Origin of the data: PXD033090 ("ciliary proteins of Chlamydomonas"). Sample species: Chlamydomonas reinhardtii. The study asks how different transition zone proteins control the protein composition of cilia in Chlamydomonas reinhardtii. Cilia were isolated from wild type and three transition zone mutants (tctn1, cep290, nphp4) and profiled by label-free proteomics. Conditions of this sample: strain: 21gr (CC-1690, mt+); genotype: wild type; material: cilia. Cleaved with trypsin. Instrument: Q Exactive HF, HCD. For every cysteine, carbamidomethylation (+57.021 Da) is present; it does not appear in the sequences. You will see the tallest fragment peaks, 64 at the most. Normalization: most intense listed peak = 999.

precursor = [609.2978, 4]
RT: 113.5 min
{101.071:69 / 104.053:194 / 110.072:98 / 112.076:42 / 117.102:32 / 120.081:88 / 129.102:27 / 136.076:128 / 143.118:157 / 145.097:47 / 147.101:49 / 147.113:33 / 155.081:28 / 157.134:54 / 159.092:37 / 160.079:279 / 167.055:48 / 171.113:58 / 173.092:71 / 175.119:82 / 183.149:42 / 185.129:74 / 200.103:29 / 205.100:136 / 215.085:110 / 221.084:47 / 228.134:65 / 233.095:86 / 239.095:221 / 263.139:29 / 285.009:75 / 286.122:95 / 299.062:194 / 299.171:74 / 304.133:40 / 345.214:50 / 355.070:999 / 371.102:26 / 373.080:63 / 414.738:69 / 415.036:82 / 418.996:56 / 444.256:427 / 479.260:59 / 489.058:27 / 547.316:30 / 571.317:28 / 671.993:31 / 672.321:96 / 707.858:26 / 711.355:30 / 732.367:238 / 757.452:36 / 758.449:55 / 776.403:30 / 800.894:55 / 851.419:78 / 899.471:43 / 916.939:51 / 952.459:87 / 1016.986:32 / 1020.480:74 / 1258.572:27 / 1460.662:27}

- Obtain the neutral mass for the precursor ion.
  Subtract 1.00728 from the m/z and multiply the result by 4: 2433.162 Da.

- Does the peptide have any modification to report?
  No.

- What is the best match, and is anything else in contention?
    MTAVQAMTHPFFDELRDPATR (99%)

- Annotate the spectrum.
  imm. Q = 101.071 | imm. M = 104.053 | imm. H = 110.072 | imm. F = 120.081 | y1 = 175.119 | a2 = 205.100 | b2-H2O = 215.085 | b2 = 233.095 | b3-H2O = 286.122 | int. AVQ = 299.171 | b3 = 304.133 | y7++ = 414.738 | y4 = 444.256 | y8++ = 479.260 | y12++ = 732.367 | y13++ = 800.894 | y14++ = 851.419 | y15++ = 916.939 | y16++ = 952.459